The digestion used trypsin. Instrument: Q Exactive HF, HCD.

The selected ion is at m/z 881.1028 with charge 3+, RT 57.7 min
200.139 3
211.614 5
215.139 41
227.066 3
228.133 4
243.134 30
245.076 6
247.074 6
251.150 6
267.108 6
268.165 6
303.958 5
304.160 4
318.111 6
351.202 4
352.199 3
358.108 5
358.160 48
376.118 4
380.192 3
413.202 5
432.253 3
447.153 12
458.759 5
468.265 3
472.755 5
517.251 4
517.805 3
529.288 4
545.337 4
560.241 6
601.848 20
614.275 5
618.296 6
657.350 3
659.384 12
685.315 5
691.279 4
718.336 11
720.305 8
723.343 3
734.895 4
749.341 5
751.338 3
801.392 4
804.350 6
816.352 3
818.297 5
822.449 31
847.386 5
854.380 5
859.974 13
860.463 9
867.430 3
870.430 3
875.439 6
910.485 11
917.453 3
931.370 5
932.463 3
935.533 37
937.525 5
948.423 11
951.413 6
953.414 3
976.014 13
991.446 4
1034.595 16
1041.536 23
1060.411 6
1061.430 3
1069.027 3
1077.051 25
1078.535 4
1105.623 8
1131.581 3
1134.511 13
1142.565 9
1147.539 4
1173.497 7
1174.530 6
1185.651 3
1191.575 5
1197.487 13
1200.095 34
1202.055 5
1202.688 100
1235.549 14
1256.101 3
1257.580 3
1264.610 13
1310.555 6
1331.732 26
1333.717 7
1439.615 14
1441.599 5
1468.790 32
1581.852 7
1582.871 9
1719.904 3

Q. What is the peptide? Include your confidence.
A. IEDMAMMTHLHEPAVLYNLKER
Confidence in the match: 0.99

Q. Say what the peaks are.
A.
| m/z | ion |
|---|---|
| 304.160 | y2 |
| 432.253 | y3 |
| 545.337 | y4 |
| 659.384 | y5 |
| 822.449 | y6 |
| 935.533 | y7 |
| 468.265 | y7^2 |
| 1034.595 | y8 |
| 517.805 | y8^2 |
| 1105.623 | y9 |
| 1202.688 | y10 |
| 601.848 | y10^2 |
| 1331.732 | y11 |
| 1468.790 | y12 |
| 734.895 | y12^2 |
| 1581.852 | y13 |
| 859.974 | y14^2 |
| 910.485 | y15^2 |
| 976.014 | y16^2 |
| 1041.536 | y17^2 |
| 1077.051 | y18^2 |
| 1142.565 | y19^2 |
| 1200.095 | y20^2 |
| 1264.610 | y21^2 |
| 243.134 | b2 |
| 358.160 | b3 |
| 560.241 | b5 |
| 691.279 | b6 |
| 1060.411 | b9 |
| 1173.497 | b10 |
| 1310.555 | b11 |
| 1439.615 | b12 |
| 720.305 | b12^2 |
| 804.350 | b14^2 |
| 1185.651 | y10-NH3 |
| 1191.575 | y20-NH3^2 |
| 1256.101 | y21-NH3^2 |
| 215.139 | a2 |
| 875.439 | precursor-NH3^3 |
| 200.139 | int NL-CO |
| 227.066 | int ED-H2O |
| 228.133 | int NL |
| 245.076 | int ED |
| 247.074 | int DM |
| 251.150 | int HL |
| 267.108 | int HE |
| 268.165 | int PAV |
| 318.111 | int DMA |
| 352.199 | int THL |
| 358.108 | int EDM-H2O |
| 376.118 | int EDM |
| 380.192 | int LHE |
| 447.153 | int EDMA |
| 517.251 | int HLHE |

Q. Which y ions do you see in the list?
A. y2, y3, y4, y5, y6, y7, y8, y9, y10, y11, y12, y13, y14, y15, y16, y17, y18, y19, y20 and y21.

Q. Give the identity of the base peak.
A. The signal at m/z 1202.688 corresponds to y10, namely the last 10 residues (PAVLYNLKER), charge 1+.

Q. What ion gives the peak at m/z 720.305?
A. The ion b12^2 gives the peak at m/z 720.305; it corresponds to the first 12 residues (IEDMAMMTHLHE), charge 2+.

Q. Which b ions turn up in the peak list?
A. b2, b3, b5, b6, b9, b10, b11, b12 and b14.